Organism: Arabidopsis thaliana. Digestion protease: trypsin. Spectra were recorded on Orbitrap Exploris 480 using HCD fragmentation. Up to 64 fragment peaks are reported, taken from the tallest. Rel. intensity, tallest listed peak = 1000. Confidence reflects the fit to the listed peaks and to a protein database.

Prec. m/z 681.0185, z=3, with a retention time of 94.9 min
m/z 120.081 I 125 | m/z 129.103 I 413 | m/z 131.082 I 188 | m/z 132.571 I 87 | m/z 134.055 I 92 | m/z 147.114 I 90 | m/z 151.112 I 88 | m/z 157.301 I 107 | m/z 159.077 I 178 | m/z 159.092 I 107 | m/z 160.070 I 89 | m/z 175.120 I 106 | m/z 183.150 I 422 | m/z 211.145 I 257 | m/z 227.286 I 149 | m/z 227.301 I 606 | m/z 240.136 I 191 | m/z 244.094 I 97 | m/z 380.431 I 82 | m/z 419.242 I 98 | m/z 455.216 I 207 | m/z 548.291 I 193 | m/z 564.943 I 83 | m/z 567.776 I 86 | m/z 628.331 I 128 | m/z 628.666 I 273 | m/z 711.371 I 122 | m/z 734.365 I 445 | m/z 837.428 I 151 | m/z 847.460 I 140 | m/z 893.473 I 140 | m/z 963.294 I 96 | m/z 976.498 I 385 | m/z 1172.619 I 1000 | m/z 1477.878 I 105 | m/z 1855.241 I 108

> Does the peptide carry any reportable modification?
None.

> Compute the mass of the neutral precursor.
Multiplying (m/z − 1.00728) by 3 gives a neutral mass of 2040.034 Da.

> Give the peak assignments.
| m/z | ion |
|---|---|
| 175.120 | y1 |
| 419.242 | y3 |
| 548.291 | y4 |
| 734.365 | y5 |
| 847.460 | y6 |
| 976.498 | y7 |
| 1172.619 | y9 |
| 893.473 | y14^2 |
| 628.331 | y15^3 |
| 159.077 | b2 |
| 131.082 | a2 |
| 183.150 | int PL-CO |
| 211.145 | int PL |
| 244.094 | int DQ |
| 455.216 | int PLED |
| 711.371 | int PLEDQK |
| 159.092 | imm W |
| 628.666 | y15^3 iso1 |

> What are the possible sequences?
GTPLEDQKPVEIWEMIR
Posterior probability: 99%